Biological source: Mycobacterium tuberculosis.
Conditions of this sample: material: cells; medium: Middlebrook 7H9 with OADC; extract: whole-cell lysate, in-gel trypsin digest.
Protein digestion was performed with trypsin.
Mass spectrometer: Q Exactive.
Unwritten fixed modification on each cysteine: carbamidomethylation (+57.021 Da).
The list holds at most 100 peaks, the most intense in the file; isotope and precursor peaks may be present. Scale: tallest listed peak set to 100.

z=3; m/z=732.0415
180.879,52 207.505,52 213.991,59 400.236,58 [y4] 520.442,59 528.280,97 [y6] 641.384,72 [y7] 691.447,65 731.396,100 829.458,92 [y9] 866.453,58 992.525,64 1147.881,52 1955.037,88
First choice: HSVLAEDLSQDGLTSLGAPGAR
Assignment confidence: possible
Precursor neutral mass: 2193.103 Da